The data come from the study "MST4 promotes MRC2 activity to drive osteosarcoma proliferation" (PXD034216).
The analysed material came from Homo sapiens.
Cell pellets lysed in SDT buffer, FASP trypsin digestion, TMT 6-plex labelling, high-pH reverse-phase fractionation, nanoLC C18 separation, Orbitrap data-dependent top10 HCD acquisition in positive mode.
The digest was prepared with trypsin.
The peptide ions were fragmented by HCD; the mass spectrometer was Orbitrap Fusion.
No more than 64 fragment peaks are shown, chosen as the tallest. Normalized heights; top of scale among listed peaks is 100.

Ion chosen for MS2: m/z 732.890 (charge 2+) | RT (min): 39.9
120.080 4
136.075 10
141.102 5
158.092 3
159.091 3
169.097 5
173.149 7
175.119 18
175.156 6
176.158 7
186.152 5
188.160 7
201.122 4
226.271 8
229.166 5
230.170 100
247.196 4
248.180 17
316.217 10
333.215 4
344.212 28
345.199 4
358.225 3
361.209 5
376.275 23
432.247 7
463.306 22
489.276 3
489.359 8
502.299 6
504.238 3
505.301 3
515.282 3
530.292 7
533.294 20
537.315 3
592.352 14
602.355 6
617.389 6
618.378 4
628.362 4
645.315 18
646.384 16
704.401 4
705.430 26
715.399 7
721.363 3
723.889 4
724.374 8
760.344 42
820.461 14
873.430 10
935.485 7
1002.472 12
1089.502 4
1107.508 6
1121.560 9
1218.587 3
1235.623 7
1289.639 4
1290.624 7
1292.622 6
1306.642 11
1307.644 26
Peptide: (tmt)-NWDDIESK(tmt)
Probability correct: 0.99
Other contenders: none
Modified residues: a TMT 6/10/11-plex tag on the N-terminus and a TMT 6/10/11-plex tag on K8
Formula: C59[13C]8H103N13[15N]2O21
Intensity explained: 55%
Bonds covered: 7 of 7
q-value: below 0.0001
Observed mass: 1463.765 Da
Order taken from the database: none
Ion assignments:
376.275  y1+
463.306  y2+
592.352  y3+
705.430  y4+
820.461  y5+
935.485  y6+
1121.560  y7+
344.212  b1+
530.292  b2+
645.315  b3+
760.344  b4+
873.430  b5+
1002.472  b6+
1089.502  b7+
316.217  a1+
502.299  a2+
723.889  p-H2O++
724.374  p-NH3++
159.091  W immonium
230.170  cleaved tag